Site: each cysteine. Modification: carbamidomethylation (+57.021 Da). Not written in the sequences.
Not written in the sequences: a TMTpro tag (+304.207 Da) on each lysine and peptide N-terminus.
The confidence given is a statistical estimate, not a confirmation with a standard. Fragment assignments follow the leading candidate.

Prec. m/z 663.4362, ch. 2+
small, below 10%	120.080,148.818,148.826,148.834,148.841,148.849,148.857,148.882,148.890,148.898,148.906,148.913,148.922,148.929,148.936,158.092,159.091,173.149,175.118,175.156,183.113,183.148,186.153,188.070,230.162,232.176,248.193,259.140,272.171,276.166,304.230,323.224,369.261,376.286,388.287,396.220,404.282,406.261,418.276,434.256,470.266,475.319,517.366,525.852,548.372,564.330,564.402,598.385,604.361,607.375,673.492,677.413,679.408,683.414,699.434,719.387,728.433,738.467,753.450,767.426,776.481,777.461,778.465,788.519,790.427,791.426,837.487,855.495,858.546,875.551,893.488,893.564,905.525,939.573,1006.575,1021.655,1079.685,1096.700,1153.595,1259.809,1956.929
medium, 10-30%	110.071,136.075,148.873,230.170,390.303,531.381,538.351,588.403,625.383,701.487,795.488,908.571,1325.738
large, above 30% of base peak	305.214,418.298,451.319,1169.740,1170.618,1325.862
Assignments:
451.319: y1
538.351: y2
625.383: y3
738.467: y4
795.488: y5
908.571: y6
418.298: b1
531.381: b2
588.403: b3
701.487: b4
788.519: b5
875.551: b6
607.375: y3-H2O
778.465: y5-NH3
390.303: a1
673.492: a4
1325.862: precursor
305.214: intact tag
Suggested sequence: ILGISSK 90%
PTMs: only the fixed ones
Chemical formula: C48[13C]14H110N10[15N]4O16
Monoisotopic mass: 1324.8575 Da
Precursor error: +0.2 ppm
Cleavages seen: 6 of 6
Order not fixed by the main ion series: none

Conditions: Derived from Mus musculus. Sample details: material: chondrocytes; extract: total protein (unenriched); fraction: 12. The proteins had been digested by trypsin. Instrument = Orbitrap Fusion Lumos.